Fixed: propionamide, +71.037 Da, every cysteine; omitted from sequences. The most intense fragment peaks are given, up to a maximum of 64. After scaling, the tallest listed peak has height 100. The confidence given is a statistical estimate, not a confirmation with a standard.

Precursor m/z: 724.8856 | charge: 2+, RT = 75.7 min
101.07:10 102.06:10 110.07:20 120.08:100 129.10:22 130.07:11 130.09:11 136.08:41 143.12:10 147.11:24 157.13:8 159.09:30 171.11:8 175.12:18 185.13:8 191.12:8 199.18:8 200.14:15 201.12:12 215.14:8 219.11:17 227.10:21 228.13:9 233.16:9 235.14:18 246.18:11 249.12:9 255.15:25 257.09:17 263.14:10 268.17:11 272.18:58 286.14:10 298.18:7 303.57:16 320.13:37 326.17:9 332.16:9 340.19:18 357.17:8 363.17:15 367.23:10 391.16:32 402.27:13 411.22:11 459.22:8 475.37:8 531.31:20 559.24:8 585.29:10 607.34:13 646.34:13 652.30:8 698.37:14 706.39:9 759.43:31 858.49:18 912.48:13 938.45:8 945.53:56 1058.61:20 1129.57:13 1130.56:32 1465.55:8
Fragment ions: 102.06 [immonium E], 120.08 [immonium F], 129.10 [y1-H2O], 130.09 [y1-NH3], 147.11 [y1], 246.18 [y2], 286.14 [internal EGV], 320.13 [b3], 363.17 [a4], 391.16 [b4], 402.27 [y4], 531.31 [y5], 646.34 [y6], 759.43 [y7], 858.49 [y8], 945.53 [y9], 1058.61 [y10]
Top hit: GDFALSVLDEGVVK (very high, 99%)
Elemental formula: C65H105N15O22
Calculated monoisotopic mass: 1447.7559 Da
Mass error: +0.5 ppm
Matched intensity: 40%
Protein's organism: Bos taurus
Measured neutral mass: 1447.757 Da
Order not fixed by the main ion series: G1-F3, G11-V12

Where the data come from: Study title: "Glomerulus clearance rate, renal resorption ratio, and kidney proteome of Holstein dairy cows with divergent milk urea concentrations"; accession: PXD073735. The sample comes from Bos taurus. Sample details: strain: German Holstein; material: kidney cortex and medulla; medium: total mixed ration, 15% crude protein. Digestion enzyme: trypsin. Spectra from Q Exactive HF.